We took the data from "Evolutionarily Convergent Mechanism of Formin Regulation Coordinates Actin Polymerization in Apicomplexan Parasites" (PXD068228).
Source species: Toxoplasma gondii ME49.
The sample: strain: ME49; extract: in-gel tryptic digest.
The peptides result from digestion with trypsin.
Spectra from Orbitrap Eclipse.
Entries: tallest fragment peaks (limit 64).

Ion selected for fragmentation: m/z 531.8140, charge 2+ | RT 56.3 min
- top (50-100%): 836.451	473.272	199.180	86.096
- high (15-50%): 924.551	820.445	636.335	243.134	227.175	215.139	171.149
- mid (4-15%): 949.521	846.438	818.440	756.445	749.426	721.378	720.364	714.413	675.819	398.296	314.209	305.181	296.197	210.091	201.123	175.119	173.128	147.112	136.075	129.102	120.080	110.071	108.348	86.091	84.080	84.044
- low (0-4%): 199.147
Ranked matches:
1. LLSIYPAGTK, almost certain, 99%
Elemental formula: C50H83N11O14
Matched intensity: 74%
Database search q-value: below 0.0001
Organism: Toxoplasma gondii
Residues whose order the peaks leave open: P6-A7, G8-T9
Peak assignments: 84.08 [immonium K-NH3], 86.10 [immonium L/I], 129.10 [y1-H2O], 136.08 [immonium Y], 147.11 [y1], 173.13 [internal LS-CO], 199.18 [a2], 201.12 [internal LS], 227.18 [b2], 296.20 [b3-H2O], 305.18 [y3], 314.21 [b3], 473.27 [y5], 636.34 [y6], 749.43 [y7], 818.44 [y8-H2O], 836.45 [y8], 949.52 [y9]